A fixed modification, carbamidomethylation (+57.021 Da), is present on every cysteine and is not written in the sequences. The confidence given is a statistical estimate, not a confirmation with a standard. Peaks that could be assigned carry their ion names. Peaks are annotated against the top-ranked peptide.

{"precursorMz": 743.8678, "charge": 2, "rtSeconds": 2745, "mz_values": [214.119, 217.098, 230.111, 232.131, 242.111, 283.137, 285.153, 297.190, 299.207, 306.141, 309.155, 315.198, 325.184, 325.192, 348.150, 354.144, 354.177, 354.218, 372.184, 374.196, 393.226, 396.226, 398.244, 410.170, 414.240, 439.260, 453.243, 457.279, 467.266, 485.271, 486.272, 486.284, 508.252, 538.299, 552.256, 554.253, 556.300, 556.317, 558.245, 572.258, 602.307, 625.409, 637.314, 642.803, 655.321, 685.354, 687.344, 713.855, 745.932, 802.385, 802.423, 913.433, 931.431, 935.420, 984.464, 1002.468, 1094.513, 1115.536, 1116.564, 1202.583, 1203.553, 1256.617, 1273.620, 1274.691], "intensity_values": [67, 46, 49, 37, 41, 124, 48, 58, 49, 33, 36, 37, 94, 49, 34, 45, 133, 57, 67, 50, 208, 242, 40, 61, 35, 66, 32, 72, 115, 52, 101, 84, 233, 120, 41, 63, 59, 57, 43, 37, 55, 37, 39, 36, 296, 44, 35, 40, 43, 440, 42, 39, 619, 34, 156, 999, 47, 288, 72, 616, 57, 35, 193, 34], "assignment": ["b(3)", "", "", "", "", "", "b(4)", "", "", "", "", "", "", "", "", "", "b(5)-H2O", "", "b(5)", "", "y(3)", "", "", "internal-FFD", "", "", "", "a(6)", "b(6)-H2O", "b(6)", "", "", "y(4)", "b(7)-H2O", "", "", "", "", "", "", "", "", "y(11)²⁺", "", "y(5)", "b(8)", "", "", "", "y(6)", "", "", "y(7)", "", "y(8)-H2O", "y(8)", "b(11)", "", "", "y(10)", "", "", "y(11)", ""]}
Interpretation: AAAASLAEFFDFAR
Est. probability: 99%
Formula: C69H99N17O20
Cleavages seen: 9 of 13
Taxon: Caulobacter vibrioides
Precursor neutral mass: 1485.721 Da

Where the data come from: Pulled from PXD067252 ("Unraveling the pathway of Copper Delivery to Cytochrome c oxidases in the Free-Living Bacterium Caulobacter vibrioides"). The sample was taken from Caulobacter vibrioides NA1000. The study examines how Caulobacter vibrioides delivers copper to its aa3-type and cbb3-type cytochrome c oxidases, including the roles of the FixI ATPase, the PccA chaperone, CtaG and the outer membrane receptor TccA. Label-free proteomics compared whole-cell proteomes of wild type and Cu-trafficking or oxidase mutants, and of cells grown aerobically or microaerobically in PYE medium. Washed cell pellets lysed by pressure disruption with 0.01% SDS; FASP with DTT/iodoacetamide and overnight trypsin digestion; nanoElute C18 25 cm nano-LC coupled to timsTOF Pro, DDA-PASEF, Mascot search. The sample: strain: NA1000; material: whole cells. Protein digestion was performed with trypsin. Acquisition instrument: timsTOF Pro.